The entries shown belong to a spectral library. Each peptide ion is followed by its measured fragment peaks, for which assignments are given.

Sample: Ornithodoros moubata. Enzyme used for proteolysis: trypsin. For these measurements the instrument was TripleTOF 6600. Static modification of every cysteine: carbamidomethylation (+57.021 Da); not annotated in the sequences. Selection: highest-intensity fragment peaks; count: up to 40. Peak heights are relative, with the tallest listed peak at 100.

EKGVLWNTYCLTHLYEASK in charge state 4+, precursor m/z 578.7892
120.082 100
129.103 47 y(1)-18
130.075 24
136.074 43 Y immonium
147.113 14 y(1)
159.092 79 W immonium
187.090 20
219.149 21
234.145 19 y(2)
240.136 23 b(2)-18
244.165 26
247.142 18
296.195 17
305.183 13 y(3)
368.232 12
396.222 14 b(4)-18
414.235 18 b(4)
434.219 17 y(4)
509.304 31 b(5)-18
527.346 39
597.286 23 y(5)
617.290 51 b(10)-18^2
655.416 20
710.378 21 y(6)
715.339 15
734.356 12 y(12)-18^2
764.365 15
827.435 15 b(7)
847.438 27 y(7)
876.420 18
948.478 38 y(8)
1061.554 23 y(9)
1221.595 26 y(10)
1221.600 55
1282.624 16
1384.648 32 y(11)
1485.700 34 y(12)
1582.738 52 y(13)-17
1599.742 21 y(13)
1768.779 18 y(14)-17
Certainty: secure, 99%